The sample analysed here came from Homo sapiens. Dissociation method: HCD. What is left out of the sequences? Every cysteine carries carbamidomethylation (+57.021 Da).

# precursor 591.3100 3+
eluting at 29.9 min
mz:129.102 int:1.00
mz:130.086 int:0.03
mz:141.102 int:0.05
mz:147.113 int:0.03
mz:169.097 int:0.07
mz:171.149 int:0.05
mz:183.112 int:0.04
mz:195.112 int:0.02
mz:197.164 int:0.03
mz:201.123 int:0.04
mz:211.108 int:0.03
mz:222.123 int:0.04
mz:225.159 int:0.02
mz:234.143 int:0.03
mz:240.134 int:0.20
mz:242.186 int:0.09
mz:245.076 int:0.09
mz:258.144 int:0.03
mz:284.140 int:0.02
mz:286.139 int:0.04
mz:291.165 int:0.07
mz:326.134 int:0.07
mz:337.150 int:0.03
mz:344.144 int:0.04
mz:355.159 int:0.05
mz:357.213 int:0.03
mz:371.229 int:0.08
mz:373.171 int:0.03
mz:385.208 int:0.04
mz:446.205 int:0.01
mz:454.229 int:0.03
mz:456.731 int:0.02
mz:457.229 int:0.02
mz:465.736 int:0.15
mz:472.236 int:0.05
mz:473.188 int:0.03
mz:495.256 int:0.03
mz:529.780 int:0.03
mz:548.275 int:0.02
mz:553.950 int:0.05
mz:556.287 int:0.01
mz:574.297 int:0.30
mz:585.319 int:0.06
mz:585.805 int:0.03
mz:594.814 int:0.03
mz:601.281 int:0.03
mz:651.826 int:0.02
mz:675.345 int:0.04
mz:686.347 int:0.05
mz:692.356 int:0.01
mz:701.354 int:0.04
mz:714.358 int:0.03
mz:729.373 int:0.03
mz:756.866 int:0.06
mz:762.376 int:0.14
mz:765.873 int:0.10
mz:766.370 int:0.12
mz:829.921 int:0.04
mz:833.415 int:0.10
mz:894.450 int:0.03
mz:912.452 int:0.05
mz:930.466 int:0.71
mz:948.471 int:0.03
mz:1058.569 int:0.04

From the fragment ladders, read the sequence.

A neutral mass of 1770.908 Da follows from the precursor at m/z 591.3100 with charge 3+.

The y-ion series, read from the C-terminus, with a start of 19.018 (water plus a proton):
y1 147.113: +128.095 = K
y2 234.143: +87.030 = S
y3 291.165: +57.022 = G
y5 574.297: +283.132 = a gap consistent with P + W
y6 675.345: +101.048 = T
y7 762.376: +87.031 = S
y8 833.415: +71.039 = A
y9 930.466: +97.051 = P
y10 1058.569: +128.103 = K
Interval from the last y ion to the full peptide (MH+): 713.35 = an unread stretch

b fragments, read from the N-terminus, starting with one proton (1.007):
b2 242.186: +241.179 = a gap consistent with K + L/I
b3 371.229: +129.043 = E
b5 585.319: +214.090 = a gap consistent with D + V
b6 714.358: +129.039 = E

Sequence with mass gaps: [241.179 Da]E[214.090 Da]EKPAST[283.132 Da]GSK.

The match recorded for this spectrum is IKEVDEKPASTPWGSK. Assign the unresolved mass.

The gap of 241.179 is IK, calculated 241.179.
The gap of 214.090 is VD, calculated 214.095.
The gap of 283.132 is PW, calculated 283.132.
Total: 1770.915 Da calculated, 1770.908 Da from the precursor.

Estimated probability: 99%
Ions assigned: {"129.102": "y1-H2O", "130.086": "y1-NH3", "141.102": "internal PA-CO", "147.113": "y1", "169.097": "internal PA", "225.159": "b2-NH3", "234.143": "y2", "240.134": "internal KE-H2O", "242.186": "b2", "245.076": "internal DE", "258.144": "internal KE", "284.140": "internal PW", "286.139": "internal STP", "291.165": "y3", "326.134": "internal EVD-H2O", "344.144": "internal EVD", "355.159": "internal DEK-H2O", "357.213": "internal KEV", "371.229": "b3", "373.171": "internal DEK", "454.229": "internal PASTP", "456.731": "y9-H2O++", "457.229": "y9-NH3++", "465.736": "y9++", "472.236": "internal KEVD", "473.188": "internal EVDE", "529.780": "y10++", "556.287": "y5-H2O", "574.297": "y5", "585.319": "b5", "675.345": "y6", "701.354": "y13++", "714.358": "b6", "756.866": "y14-H2O++", "762.376": "y7", "765.873": "y14++", "766.370": "y14++ isotope", "829.921": "y15++", "833.415": "y8", "912.452": "y9-H2O", "930.466": "y9", "1058.569": "y10"}